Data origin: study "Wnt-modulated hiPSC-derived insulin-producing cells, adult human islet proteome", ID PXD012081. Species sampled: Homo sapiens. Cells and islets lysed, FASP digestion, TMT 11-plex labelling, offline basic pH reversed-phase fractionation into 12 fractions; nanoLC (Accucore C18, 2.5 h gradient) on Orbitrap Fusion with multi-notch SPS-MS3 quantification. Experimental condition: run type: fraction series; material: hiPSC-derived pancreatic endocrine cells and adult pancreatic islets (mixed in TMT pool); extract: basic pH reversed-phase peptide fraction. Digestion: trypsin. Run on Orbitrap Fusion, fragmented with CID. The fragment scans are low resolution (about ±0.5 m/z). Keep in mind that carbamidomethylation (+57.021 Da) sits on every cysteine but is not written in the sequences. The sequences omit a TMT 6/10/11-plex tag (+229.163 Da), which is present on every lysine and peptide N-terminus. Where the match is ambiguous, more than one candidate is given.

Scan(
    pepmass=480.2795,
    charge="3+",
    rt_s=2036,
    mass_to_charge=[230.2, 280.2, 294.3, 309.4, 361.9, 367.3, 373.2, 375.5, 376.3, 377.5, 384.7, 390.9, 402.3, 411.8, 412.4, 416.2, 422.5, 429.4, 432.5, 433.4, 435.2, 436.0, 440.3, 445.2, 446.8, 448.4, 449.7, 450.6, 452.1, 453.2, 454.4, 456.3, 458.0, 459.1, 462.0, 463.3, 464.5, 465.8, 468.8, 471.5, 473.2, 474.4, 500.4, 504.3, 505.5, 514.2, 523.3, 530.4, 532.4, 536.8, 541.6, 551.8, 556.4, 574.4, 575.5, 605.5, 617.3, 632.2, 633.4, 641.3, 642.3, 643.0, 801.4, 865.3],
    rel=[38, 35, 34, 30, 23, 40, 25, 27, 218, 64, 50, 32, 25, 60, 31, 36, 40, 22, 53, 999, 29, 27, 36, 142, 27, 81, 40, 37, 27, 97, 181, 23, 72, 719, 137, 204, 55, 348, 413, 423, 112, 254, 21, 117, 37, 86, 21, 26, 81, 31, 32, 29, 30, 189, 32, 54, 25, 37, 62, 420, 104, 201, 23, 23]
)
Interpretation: HM(+15.99)PPNLQK, 98%
Mods: oxidation on M2 | Molecular formula: C58[13C]8H109N15[15N]2O16S | Theoretical neutral mass: 1437.8168 Da | Share of listed intensity explained: 16% | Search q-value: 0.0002 | From protein: DNA replication complex GINS protein SLD5 (GINS4, Q9BRT9) | Protein positions: 148-155 | Organism: Homo sapiens
Peak assignments: 376.3 y1 +K, 504.3 y2 +Q, 617.3 y3 +L, 463.3 y6^2 +PPN, 536.8 y7^2 +M(+15.99), 367.3 b1 +H, 514.2 b2 +M(+15.99), 532.4 b7^2, 474.4 parent-H2O^3, 505.5 y2+i